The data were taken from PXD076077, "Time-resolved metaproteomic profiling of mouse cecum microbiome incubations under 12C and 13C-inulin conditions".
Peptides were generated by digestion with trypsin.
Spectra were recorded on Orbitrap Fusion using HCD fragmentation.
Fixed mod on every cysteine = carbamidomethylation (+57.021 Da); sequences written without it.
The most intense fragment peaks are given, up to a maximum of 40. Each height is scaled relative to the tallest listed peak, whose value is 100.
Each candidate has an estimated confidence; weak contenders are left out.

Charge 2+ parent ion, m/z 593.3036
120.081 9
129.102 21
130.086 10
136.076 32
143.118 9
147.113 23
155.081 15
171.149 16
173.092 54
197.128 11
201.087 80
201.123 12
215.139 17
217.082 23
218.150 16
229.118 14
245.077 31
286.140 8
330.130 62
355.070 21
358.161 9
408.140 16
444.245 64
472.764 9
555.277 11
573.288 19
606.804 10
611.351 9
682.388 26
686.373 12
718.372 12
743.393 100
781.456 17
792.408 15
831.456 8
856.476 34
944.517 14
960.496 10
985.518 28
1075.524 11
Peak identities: 147.11: y1+ +K | 218.15: y2+ +A | 444.25: y4+ +PE | 573.29: y5+ +E | 686.37: y6+ +L | 743.39: y7+ +G | 856.48: y8+ +I | 985.52: y9+ +E | 201.09: b2+ +AE | 330.13: b3+ +E | 129.10: y1-H2O+ | 130.09: y1-NH3+ | 201.12: y2-NH3+ | 555.28: y5-H2O+ | 173.09: a2+
Interpretation: AEEIGLEPEAK
Confidence: almost certain
Modified residues: none
Molecular formula: C51H84N12O20
Calculated mass: 1184.5925 Da
Precursor error: +0.1 ppm
Share of listed intensity explained: 59%